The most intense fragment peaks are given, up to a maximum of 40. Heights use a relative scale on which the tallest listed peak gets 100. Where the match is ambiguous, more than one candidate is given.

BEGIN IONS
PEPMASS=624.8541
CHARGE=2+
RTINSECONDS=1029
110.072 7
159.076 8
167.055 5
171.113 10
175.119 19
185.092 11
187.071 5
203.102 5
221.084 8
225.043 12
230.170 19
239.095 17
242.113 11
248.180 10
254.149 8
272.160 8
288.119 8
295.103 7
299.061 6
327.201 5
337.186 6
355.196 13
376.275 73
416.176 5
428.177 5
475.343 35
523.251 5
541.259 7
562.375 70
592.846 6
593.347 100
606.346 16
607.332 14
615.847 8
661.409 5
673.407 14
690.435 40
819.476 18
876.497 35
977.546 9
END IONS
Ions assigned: 376.275 is y1 | 475.343 is y2 | 562.375 is y3 | 690.435 is y4 | 819.476 is y5 | 876.497 is y6 | 977.546 is y7 | 171.113 is b2 | 272.160 is b3 | 673.407 is y4-NH3 | 254.149 is b3-H2O | 355.196 is b4-H2O | 541.259 is b6-H2O | 615.847 is precursor-H2O 2+ | 159.076 is int. GT | 185.092 is int. TT-H2O | 187.071 is int. GE | 203.102 is int. TT | 288.119 is int. TGE | 416.176 is int. TGEQ | 230.170 is whole tag
Plausible peptides: {"LGTTGEQSVK(+229.16)": "99%"}
Modified residues: a TMT 6/10/11-plex tag on K10 | Precursor error: +1.0 ppm | Cleavages seen: 8 of 9 | Source protein: Amino acid ABC transporter substrate-binding protein (DQK91_19230, A0A6P1ZBH2) | Residues: 155-164 | Taxon: Oceanidesulfovibrio marinus | Observed mass: 1247.694 Da

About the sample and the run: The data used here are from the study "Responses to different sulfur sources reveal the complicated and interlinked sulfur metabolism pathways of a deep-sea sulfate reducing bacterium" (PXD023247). Taxonomy: Oceanidesulfovibrio marinus. The sample: run type: fraction series; strain: CS1; material: cells. Digested with trypsin. Fragment spectra were generated by HCD and measured on Q Exactive Plus.